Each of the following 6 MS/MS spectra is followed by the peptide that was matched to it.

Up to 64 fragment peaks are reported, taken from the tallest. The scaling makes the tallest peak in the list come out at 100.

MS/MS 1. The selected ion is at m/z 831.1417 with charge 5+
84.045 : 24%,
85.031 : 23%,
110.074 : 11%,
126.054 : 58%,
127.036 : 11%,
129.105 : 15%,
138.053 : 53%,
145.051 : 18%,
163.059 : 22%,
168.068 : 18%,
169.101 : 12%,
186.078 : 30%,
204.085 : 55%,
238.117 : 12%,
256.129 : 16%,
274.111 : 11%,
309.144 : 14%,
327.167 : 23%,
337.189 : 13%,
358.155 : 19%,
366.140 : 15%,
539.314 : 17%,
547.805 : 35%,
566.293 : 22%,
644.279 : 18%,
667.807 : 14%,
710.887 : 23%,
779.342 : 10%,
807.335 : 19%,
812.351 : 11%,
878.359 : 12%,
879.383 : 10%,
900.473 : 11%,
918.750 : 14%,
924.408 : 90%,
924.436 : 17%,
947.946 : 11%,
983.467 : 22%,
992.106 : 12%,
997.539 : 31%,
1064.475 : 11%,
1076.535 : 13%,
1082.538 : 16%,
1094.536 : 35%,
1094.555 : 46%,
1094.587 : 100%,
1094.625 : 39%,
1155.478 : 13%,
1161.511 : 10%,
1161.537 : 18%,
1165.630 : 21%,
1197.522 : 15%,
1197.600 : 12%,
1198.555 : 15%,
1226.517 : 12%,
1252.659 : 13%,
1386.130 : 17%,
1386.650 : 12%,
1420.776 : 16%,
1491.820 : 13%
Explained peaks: 84.045 Imm-E-H2O; 110.074 Imm-H; 138.053 HexNAc fragment oxonium; 168.068 HexNAc-2H2O oxonium; 186.078 HexNAc-H2O oxonium; 204.085 HexNAc oxonium; 366.140 HexHexNAc oxonium; 539.314 y4; 644.279 b6; 667.807 y11++; 779.342 a7; 807.335 b7; 924.408 Y0+++; 983.467 y8; 992.106 Y1+++; 1064.475 y18++; 1082.538 y9; 1161.511 b11; 1386.130 Y0++
Proposed sequence: N[+1378.4757]ATYGHYAPGEEFHDVEDAETYKK as its M+2 isotope - highly likely, 90%
Molecular formula: C175H257N33O83 | Observed mass: 4150.672 Da (M+2 peak) | Stretches of unproven order: N1-H6, A8-E11, E12-F13, H14-D15, E17-E20, T21-K24

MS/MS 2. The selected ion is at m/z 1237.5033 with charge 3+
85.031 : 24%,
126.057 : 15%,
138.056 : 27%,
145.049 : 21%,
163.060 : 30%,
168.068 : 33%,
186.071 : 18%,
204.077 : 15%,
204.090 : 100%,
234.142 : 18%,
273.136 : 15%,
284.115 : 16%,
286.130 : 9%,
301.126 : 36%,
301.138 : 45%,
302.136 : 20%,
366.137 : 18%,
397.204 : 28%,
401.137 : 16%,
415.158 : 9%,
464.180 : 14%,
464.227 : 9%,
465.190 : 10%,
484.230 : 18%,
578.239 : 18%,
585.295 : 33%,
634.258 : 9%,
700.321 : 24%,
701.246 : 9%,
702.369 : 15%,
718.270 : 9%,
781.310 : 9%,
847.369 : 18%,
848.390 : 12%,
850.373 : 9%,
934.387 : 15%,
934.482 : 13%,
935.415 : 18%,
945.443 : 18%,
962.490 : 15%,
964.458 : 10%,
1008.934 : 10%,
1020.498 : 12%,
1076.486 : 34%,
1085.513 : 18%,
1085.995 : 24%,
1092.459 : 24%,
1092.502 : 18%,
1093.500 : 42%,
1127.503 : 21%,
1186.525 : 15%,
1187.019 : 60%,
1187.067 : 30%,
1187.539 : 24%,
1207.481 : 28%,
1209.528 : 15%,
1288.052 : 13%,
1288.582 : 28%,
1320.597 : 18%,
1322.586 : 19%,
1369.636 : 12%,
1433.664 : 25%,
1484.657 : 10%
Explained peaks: 138.056 HexNAc fragment oxonium; 168.068 HexNAc-2H2O oxonium; 204.090 HexNAc oxonium; 234.142 y2; 273.136 a2; 301.126 b2; 366.137 HexHexNAc oxonium; 397.204 y3; 578.239 b4; 585.295 y5; 700.321 y6; 847.369 y7; 945.443 b8-NH3; 962.490 b8; 1092.502 y10; 1093.500 y10 isotope; 1186.525 Y1++; 1187.019 Y1++ isotope; 1288.052 Y2++; 1320.597 y12; 1322.586 b12; 1433.664 y13
Proposed sequence: YHYN[+1540.5285]GTLLDGTSFDTSYSK as its M+1 isotope - highly likely, 90%
Molecular formula: C155H233N25O79 | Observed mass: 3709.488 Da (M+1 peak) | Stretches of unproven order: Y1-H2, Y3-N4, G5-T6, G10-S12, T15-S16, S18-K19

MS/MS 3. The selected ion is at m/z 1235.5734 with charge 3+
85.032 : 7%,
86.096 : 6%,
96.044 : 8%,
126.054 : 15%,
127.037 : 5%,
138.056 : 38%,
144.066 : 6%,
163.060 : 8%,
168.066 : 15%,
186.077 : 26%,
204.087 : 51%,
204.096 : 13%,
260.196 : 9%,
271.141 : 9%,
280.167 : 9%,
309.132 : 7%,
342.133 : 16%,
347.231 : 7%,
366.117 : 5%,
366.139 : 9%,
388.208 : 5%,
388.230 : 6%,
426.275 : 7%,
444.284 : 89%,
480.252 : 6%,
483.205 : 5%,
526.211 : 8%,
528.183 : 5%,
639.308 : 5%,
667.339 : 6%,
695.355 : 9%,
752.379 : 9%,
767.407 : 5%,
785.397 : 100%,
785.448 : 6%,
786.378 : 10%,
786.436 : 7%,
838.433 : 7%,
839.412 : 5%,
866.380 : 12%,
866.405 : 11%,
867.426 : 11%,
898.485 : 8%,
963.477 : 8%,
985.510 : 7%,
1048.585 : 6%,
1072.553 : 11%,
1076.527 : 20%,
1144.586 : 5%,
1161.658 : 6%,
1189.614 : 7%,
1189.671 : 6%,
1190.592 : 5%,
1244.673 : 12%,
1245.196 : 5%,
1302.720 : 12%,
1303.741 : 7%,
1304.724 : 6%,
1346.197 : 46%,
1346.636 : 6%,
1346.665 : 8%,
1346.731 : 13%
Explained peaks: 86.096 Imm-L/I; 138.056 HexNAc fragment oxonium; 144.066 HexNAc fragment oxonium; 168.066 HexNAc-2H2O oxonium; 186.077 HexNAc-H2O oxonium; 204.087 HexNAc oxonium; 260.196 y2; 271.141 b3; 309.132 int HGN; 342.133 int PED; 347.231 y3; 366.139 HexHexNAc oxonium; 426.275 y4-H2O; 444.284 y4; 526.211 int PEDPS; 528.183 Hex2HexNAc oxonium; 695.355 b7; 752.379 b8; 767.407 y7-H2O; 785.397 y7; 866.405 b9; 898.485 y8; 963.477 b10; 985.510 y9; 1072.553 y10; 1076.527 b11; 1189.614 b12; 1244.673 Y0++; 1302.720 b13; 1346.197 Y1++
Proposed sequence: GNVISSHGNPILLN[+1216.4229]SSIPEDPSIK - highly likely, 90%
Molecular formula: C154H254N32O72 | Observed mass: 3703.698 Da | Stretches of unproven order: G1-V3, I4-H7, P18-D20, I23-K24

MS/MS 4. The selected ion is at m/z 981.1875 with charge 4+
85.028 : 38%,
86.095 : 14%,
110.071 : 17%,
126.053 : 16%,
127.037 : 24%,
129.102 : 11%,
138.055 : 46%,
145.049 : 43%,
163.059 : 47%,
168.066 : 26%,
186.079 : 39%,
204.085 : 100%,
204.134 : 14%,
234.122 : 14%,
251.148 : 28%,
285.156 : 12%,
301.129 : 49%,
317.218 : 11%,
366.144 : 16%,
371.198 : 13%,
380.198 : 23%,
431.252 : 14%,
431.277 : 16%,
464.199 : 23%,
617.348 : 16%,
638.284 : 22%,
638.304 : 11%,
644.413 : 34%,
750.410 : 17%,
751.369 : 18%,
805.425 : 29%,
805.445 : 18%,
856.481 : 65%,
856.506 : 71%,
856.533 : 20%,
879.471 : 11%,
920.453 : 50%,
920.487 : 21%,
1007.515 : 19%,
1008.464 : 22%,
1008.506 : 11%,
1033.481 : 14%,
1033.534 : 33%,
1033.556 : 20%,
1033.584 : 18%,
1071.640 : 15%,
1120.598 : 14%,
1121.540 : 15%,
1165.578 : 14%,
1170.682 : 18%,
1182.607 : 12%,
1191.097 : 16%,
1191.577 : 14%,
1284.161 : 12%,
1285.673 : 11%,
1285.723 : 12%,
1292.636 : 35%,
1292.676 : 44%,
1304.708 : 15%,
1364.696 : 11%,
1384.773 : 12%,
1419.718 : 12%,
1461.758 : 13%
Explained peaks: 86.095 Imm-L/I; 110.071 Imm-H; 129.102 y1-H2O; 138.055 HexNAc fragment oxonium; 168.066 HexNAc-2H2O oxonium; 186.079 HexNAc-H2O oxonium; 204.085 HexNAc oxonium; 204.134 y2; 285.156 int NLG; 301.129 b2; 317.218 y3; 366.144 HexHexNAc oxonium; 464.199 b3; 617.348 y5; 805.425 y7; 920.453 y8; 1033.534 y9; 1191.097 Y0++; 1292.636 Y1++; 1304.708 y12; 1419.718 y13; 1461.758 b13
Proposed sequence: YHYN[+1540.5285]ASLLDGTLLDSTWNLGK - highly likely, 90%
Molecular formula: C166H257N29O79 | Observed mass: 3920.721 Da | Stretches of unproven order: Y1-H2, N4-L8, G10-L12, S15-T16, W17-N18, G20-K21

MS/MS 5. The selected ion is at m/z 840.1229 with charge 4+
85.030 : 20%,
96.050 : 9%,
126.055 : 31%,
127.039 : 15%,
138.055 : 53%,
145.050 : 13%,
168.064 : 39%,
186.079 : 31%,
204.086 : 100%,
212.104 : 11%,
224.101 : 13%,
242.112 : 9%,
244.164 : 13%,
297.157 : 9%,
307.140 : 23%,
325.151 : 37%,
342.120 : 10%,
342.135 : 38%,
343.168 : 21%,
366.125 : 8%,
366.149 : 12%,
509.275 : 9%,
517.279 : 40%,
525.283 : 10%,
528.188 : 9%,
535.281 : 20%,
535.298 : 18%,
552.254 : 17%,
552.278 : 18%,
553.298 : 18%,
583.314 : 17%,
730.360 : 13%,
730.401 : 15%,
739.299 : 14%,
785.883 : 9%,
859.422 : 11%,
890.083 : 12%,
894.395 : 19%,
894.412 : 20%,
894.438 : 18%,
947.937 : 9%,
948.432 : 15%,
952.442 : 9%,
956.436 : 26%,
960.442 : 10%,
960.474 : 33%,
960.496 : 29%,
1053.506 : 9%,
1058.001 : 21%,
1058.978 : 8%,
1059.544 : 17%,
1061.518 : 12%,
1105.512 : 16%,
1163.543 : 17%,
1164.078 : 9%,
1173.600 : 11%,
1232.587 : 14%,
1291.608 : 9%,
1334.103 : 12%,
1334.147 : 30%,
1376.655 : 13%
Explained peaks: 138.055 HexNAc fragment oxonium; 168.064 HexNAc-2H2O oxonium; 186.079 HexNAc-H2O oxonium; 204.086 HexNAc oxonium; 212.104 int PN; 224.101 b3-H2O; 242.112 b3; 244.164 y2; 325.151 b4-H2O; 343.168 b4; 528.188 Hex2HexNAc oxonium; 535.281 b6-H2O; 553.298 b6; 583.314 y5; 730.401 y6; 739.299 int PEDPNW; 785.883 y13++; 859.422 y7; 894.412 b9; 947.937 y16-NH3++; 948.432 y16-NH3++ isotope; 956.436 y16++; 960.474 y8; 1059.544 y9; 1061.518 y18++; 1105.512 b11; 1173.600 y10; 1232.587 Y0++; 1291.608 b12; 1334.147 Y1++
Proposed sequence: GPSTPLPEDPNWNVTEFHTTPK plus an N-glycan near 892 Da; its composition is open, taking the precursor as the M+1 isotope peak - highly likely, 90%
Observed mass: 3356.462 Da

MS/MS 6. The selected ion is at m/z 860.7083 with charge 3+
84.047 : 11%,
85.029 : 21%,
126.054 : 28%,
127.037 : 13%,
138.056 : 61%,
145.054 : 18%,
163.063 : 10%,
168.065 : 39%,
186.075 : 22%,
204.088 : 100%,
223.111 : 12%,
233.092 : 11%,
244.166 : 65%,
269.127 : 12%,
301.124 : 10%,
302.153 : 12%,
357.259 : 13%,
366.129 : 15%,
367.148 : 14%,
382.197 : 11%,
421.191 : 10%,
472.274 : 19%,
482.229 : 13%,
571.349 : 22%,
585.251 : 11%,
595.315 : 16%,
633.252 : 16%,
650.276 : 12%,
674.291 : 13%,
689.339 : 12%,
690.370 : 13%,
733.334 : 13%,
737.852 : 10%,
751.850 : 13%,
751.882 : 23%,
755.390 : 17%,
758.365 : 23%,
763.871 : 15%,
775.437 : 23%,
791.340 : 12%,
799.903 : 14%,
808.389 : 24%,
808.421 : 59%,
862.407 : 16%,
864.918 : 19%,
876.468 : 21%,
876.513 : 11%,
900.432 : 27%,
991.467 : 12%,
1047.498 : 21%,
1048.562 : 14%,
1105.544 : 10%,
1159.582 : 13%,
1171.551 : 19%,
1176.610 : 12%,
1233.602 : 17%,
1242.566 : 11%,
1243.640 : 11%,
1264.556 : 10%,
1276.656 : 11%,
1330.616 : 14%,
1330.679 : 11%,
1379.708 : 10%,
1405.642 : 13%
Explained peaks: 138.056 HexNAc fragment oxonium; 168.065 HexNAc-2H2O oxonium; 186.075 HexNAc-H2O oxonium; 204.088 HexNAc oxonium; 223.111 a2; 233.092 b2-H2O; 244.166 y2; 472.274 y4; 571.349 y5; 633.252 b6-NH3; 650.276 b6; 775.437 y7; 864.918 Y1++; 876.468 y8; 1047.498 Y3++; 1105.544 y10; 1159.582 y11-NH3; 1176.610 y11
Proposed sequence: YSVAN[+1054.3700]DTGFVDIPK - highly likely, 90%
Molecular formula: C109H170N18O53 | Observed mass: 2579.103 Da | Stretches of unproven order: Y1-V3, N5-D6, G8-F9, D11-I12, P13-K14

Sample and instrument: Taxonomy: Homo sapiens. Proteins were cut into peptides with trypsin. The measurements were made on TripleTOF 5600.